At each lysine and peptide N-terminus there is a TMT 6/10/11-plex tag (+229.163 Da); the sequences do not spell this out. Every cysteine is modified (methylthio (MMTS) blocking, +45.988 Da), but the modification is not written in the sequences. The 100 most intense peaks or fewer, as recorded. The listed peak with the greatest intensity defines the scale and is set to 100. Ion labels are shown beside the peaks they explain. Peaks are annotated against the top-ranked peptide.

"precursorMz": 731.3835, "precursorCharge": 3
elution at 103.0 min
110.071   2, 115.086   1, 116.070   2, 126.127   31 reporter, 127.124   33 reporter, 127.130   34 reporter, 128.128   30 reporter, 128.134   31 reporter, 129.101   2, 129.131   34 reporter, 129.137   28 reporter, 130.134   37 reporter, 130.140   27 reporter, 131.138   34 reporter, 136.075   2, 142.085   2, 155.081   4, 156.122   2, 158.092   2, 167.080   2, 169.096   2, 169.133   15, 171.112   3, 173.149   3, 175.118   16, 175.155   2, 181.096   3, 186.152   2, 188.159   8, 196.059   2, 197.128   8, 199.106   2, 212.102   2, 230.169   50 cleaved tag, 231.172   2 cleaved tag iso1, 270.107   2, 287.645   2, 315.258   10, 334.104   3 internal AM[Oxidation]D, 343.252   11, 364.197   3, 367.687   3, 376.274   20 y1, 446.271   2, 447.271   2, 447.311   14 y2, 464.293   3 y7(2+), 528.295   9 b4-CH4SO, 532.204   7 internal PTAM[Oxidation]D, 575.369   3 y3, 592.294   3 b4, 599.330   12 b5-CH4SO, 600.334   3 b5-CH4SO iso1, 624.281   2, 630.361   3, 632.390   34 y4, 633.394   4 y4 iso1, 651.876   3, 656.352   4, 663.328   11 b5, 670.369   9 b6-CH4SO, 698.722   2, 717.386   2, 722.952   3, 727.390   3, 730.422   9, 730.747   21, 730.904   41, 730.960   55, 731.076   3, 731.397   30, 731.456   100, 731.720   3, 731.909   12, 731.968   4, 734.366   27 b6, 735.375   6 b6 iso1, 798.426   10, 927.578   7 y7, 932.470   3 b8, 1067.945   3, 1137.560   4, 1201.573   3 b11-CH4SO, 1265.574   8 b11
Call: GM[Oxidation]GTAAPTAM[Oxidation]DPVVGQAK (very strong, 99%)
Modifications: oxidation on M2 and oxidation on M10
Molecular formula: C87[13C]8H160N22[15N]2O30S2
Calculated monoisotopic mass: 2191.1383 Da
Precursor error: -4.4 ppm
Share of listed intensity explained: 56%
Cleavages seen: 9 of 17
Precursor neutral mass: 2191.129 Da
Residues whose order the peaks leave open: G1-T4, P7-T8, A9-D11, P12-V14

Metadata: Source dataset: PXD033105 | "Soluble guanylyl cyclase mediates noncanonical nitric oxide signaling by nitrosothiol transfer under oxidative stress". Organisms in this study: Mus musculus and Rattus norvegicus. The study asks how soluble guanylyl cyclase (GC1) alpha subunit transfers nitrosothiols to other proteins (transnitrosation) under oxidative stress, including to oxidized thioredoxin 1 and RhoA. Cysteine S-nitrosation targets were identified by TMT-labelled quantitative proteomics with biotin-switch enrichment of modified peptides. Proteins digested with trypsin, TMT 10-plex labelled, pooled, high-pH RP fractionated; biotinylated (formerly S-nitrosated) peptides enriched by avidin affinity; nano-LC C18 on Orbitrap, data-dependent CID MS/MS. The protease here was trypsin. The experiment used Q Exactive HF as its mass spectrometer.